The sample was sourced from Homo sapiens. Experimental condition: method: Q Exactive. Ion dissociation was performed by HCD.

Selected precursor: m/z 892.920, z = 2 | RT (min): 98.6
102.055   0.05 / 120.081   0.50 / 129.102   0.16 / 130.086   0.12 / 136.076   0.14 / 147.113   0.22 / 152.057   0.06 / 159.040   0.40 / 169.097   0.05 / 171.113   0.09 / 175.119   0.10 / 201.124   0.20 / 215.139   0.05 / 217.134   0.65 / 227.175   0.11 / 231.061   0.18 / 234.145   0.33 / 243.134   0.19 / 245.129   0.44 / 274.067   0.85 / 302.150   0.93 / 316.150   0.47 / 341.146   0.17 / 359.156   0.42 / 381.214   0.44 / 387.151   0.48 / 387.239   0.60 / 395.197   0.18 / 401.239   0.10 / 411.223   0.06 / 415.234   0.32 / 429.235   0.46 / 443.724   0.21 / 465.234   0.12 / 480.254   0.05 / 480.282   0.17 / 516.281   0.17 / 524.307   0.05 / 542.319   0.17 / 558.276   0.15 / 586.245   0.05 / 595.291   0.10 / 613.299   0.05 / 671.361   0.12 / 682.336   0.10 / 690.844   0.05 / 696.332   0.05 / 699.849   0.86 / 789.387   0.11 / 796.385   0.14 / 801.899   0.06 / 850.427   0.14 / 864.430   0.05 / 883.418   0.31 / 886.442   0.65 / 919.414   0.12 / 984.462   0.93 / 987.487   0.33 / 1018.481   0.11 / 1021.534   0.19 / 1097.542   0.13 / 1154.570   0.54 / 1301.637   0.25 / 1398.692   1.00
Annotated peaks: y1 +K = 147.113; y2 +S = 234.145; y3 +F = 381.214; y4 +V = 480.282; y6 +SD = 682.336; y7 +N = 796.385; y8 +S = 883.418; y9 +T = 984.462; y10 +I = 1097.542; y11 +G = 1154.570; y12 +F = 1301.637; y13 +P = 1398.692; y13²⁺ = 699.849; b1 +(carb)-D = 159.040; b2 +D = 274.067; b3 +I = 387.151; y1-H2O = 129.102; y1-NH3 = 130.086; y13-H2O²⁺ = 690.844; a3 = 359.156; int(GI) = 171.113; int(IT) = 215.139; int(PF-CO) = 217.134; int(PF) = 245.129; int(PFG) = 302.150; int(IPFG) = 415.234; int(PFGIT) = 516.281; imm(F) = 120.081
Proposed sequence: (carb)-DDIPFGITSNSDVFSK, probability 99%
Elemental formula: C78H117N19O29; Theoretical neutral mass: 1783.8265 Da; Share of listed intensity explained: 65%; Backbone bonds with an ion: 14 of 15; Protein match: Protein disulfide-isomerase (P4HB, P07237); Protein positions: 180-195; Taxon: Homo sapiens; Measured neutral mass: 1783.825 Da